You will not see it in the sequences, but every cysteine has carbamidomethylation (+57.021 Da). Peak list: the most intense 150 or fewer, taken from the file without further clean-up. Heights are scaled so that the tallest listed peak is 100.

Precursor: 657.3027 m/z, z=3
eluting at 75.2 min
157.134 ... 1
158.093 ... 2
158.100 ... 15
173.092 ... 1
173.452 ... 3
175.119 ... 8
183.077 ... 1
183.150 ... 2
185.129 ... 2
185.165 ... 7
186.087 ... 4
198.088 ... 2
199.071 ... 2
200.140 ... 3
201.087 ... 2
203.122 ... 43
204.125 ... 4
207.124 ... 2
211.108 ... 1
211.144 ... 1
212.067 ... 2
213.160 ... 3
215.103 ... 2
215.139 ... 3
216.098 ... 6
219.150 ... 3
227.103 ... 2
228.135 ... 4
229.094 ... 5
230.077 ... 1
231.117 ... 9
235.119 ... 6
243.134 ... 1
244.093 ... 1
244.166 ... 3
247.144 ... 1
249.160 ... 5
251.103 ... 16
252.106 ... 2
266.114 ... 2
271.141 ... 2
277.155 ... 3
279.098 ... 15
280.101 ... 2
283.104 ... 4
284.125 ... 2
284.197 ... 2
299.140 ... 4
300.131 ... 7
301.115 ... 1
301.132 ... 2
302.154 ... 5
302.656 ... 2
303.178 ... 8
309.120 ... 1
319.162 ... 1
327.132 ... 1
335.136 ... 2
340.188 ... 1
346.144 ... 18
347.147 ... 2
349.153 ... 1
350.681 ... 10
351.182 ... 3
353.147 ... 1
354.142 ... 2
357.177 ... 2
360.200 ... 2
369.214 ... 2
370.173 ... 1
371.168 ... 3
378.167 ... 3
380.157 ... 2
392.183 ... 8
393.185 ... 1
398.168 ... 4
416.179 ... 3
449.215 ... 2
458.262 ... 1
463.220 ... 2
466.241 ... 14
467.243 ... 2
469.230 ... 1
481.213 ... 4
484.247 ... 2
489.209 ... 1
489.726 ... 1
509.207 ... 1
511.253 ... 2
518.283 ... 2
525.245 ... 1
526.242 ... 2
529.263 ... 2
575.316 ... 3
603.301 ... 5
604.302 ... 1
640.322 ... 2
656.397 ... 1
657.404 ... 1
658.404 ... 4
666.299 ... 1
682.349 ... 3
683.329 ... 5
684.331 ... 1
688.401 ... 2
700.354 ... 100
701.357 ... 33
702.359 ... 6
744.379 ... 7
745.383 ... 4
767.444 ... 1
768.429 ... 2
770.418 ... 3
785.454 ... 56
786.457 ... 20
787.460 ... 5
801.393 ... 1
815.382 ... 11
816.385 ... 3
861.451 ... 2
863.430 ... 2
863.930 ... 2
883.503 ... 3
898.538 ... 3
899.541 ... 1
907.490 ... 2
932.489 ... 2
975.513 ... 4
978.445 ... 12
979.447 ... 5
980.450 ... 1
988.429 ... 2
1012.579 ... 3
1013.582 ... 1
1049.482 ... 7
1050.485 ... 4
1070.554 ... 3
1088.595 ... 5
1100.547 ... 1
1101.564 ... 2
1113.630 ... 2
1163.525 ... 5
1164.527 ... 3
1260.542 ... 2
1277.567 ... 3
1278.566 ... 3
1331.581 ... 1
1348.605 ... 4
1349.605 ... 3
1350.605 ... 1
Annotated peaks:
157.134	internal-LA-CO
158.093	y1-NH3
175.119	y1
185.129	internal-LA
186.087	internal-AN
203.122	a2
204.125	a2 isotope
207.124	internal-PH-CO
215.103	internal-VD
229.094	internal-NN
231.117	b2
235.119	internal-PH
249.160	internal-YL-CO
251.103	internal-DY-CO
252.106	internal-DY-CO isotope
277.155	internal-YL
279.098	internal-DY
280.101	internal-DY isotope
300.131	internal-ANN
301.132	internal-HY
302.154	y5++
302.656	y5++ isotope
303.178	y3
346.144	b3
347.147	b3 isotope
349.153	internal-NAY
350.681	y6++
351.182	y6++ isotope
371.168	internal-ANNA
378.167	internal-VDY
392.183	internal-DYL
393.185	internal-DYL isotope
449.215	y4-NH3
463.220	internal-DYLA
466.241	y4
467.243	y4 isotope
481.213	y8-NH3++
489.726	y8++
509.207	b4
525.245	y9++
526.242	internal-PHYGA
603.301	y5
604.302	y5 isotope
666.299	y12-NH3++
683.329	y6-NH3
684.331	y6-NH3 isotope
700.354	y6
701.357	y6 isotope
702.359	y6 2nd isotope
815.382	y7
816.385	y7 isotope
978.445	y8
979.447	y8 isotope
980.450	y8 2nd isotope
1049.482	y9
1050.485	y9 isotope
1163.525	y10
1164.527	y10 isotope
1260.542	y11-NH3
1277.567	y11
1278.566	y11 isotope
1331.581	y12-NH3
1348.605	y12
1349.605	y12 isotope
1350.605	y12 2nd isotope
Rank 1: MVDYLANNAYDPHYGAR
Reliability: very high
Runners-up: none found
Modifications: none | Chemical formula: C87H124N24O27S | Calculated monoisotopic mass: 1968.8788 Da | Precursor error: +3.8 ppm | Share of listed intensity explained: 62% | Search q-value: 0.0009 | Protein: Chaperone protein ClpB (clpB, Q8RHQ8) | Location: 798-814 | Species: Fusobacterium nucleatum | Stretches of unproven order: M1-V2, G15-A16

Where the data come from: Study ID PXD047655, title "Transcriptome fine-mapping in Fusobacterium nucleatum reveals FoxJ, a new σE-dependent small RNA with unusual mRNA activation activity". The sample material stems from Fusobacterium nucleatum subsp. nucleatum ATCC 23726. Conditions of this sample: strain: ATCC 23726; material: cells; genome: NZ_CP028109.1. Proteolytic enzyme: trypsin. Measured on Orbitrap Fusion (HCD).